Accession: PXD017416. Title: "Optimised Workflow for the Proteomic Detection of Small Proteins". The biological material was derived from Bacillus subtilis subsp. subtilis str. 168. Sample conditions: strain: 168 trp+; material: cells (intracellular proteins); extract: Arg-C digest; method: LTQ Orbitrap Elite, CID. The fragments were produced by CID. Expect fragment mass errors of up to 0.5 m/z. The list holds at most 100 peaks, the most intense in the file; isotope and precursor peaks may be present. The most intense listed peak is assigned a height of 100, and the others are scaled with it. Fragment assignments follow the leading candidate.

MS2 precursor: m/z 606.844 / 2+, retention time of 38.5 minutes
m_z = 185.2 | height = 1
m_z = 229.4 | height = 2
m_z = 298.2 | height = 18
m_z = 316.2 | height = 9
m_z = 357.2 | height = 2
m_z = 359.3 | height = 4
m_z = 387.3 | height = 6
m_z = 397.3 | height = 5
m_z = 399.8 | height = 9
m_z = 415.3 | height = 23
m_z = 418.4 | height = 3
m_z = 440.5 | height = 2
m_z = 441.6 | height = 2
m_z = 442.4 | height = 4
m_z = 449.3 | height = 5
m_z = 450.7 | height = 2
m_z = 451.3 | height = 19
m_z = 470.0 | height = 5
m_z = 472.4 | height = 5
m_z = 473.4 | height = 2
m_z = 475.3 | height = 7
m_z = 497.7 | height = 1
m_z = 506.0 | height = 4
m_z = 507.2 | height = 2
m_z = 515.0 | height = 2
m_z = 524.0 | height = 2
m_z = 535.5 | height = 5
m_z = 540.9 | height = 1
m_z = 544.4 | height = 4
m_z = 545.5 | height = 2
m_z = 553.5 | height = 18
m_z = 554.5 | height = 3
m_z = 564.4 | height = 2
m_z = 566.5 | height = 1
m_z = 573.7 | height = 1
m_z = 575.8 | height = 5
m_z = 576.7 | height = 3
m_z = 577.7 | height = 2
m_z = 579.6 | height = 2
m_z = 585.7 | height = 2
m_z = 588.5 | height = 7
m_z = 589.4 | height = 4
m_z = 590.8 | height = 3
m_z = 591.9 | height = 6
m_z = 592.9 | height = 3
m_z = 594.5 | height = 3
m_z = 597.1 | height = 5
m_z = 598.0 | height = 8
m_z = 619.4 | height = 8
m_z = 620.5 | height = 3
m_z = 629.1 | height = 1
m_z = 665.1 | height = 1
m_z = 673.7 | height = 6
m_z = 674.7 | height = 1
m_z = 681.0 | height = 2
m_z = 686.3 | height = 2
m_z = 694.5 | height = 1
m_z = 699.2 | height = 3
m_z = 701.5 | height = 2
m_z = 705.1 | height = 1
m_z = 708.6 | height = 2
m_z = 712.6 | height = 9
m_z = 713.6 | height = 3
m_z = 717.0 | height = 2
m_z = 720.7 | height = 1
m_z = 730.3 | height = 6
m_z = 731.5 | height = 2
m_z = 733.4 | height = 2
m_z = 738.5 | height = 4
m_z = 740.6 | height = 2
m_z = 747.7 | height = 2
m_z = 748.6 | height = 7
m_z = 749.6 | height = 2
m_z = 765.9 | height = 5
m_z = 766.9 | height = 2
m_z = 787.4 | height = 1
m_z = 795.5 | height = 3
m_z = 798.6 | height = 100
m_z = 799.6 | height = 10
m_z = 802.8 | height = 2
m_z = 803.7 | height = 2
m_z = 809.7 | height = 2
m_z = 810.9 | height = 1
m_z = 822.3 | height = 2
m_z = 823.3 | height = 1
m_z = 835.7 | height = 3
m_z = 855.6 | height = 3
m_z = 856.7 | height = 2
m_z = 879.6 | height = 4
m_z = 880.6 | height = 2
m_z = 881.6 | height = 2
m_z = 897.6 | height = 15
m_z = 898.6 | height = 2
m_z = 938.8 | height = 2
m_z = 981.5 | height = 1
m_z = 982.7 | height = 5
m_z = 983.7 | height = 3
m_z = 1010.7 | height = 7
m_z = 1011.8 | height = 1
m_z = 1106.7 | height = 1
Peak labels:
* 418.4 = y4
* 475.3 = y5 +G
* 588.5 = y6 +I
* 798.6 = y8 +PI
* 399.8 = y8^2
* 897.6 = y9 +V
* 449.3 = y9^2
* 506.0 = y10^2 +I
* 316.2 = b3 +TTI
* 415.3 = b4 +V
* 738.5 = b7 +PII
* 879.6 = y9-H2O
* 298.2 = b3-H2O
* 397.3 = b4-H2O
* 387.3 = a4
* 598.0 = prec-H2O^2
* 799.6 = y8 iso1
* 898.6 = y9 iso1
First choice: TTIVPIIGGGER, 99%
Monoisotopic mass: 1211.6874 Da | Intensity explained: 48% | Bond coverage: 6 of 11 | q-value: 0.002 | Protein match: Global transcriptional regulator CodY (codY, P39779) | Species: Bacillus subtilis | Observed mass: 1211.673 Da